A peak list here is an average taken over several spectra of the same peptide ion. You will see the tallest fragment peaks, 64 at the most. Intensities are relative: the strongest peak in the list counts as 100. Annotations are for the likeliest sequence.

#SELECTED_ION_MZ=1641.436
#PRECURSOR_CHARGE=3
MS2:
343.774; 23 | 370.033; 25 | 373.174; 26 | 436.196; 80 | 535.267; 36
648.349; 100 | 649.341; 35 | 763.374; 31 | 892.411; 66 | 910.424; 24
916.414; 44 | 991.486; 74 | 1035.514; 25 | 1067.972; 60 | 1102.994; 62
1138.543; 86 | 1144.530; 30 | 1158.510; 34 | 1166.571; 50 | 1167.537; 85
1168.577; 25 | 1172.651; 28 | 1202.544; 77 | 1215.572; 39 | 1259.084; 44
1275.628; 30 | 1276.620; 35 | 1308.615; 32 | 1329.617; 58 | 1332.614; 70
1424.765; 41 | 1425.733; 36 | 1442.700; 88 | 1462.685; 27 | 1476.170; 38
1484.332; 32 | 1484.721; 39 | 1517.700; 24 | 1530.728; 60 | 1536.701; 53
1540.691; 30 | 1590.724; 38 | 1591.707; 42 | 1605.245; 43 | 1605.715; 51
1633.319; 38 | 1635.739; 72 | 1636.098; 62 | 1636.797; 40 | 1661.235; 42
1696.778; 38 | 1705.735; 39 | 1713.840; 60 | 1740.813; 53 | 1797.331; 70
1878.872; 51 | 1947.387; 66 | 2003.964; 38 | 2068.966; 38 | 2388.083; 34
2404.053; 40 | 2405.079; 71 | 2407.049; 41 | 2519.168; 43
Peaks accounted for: y3 +TC(cam)R = 436.196 | y4 +V = 535.267 | y5 +L = 648.349 | y6 +D = 763.374 | y7 +E = 892.411 | y8 +V = 991.486 | y9 +F = 1138.543 | y10 +H = 1275.628 | y11 +G = 1332.614 | y13 +EE = 1590.724 | y14 +D = 1705.735 | y19^2 = 1102.994 | y21 +AQ = 2404.053 | y21^2 = 1202.544 | y22^2 +I = 1259.084 | y23^2 +V = 1308.615 | y26^2 +GN(deam)Y = 1476.170 | y27^2 +E = 1540.691 | y28^2 +E = 1605.245 | y31^2 +SAI = 1740.813 | y32^2 +L = 1797.331 | y33^2 +Y = 1878.872 | y34^2 +H = 1947.387 | y35^2 +I = 2003.964 | b4 = 373.174 | b9 = 916.414 | b11 +IH = 1166.571 | b12 +Y = 1329.617 | b13 +L = 1442.700 | b16 +SAI = 1713.840 | b23 = 2519.168 | y20-NH3^2 = 1158.510 | b22-H2O = 2388.083 | p-NH3^3 = 1635.739 | y5 iso1 = 649.341 | y10 iso1 = 1276.620 | y13 iso1 = 1591.707 | p-NH3^3 iso1 = 1636.098 | y21 iso1 = 2405.079
Assignment: VTDGVVTDEIHYLSAIEEGN(deam)YVIAQANSNLDEEGHFVEDLVTC(cam)R
Reliability: 0.95
Chemical formula: C212H325N55O78S | Organism: Escherichia coli | Order taken from the database: V1-G4, V5-E9, S14-I16, G19-Y21, A24-Q25, A26-L30, T42-R44

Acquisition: Origin (species): Escherichia coli. Fragmentation used: HCD.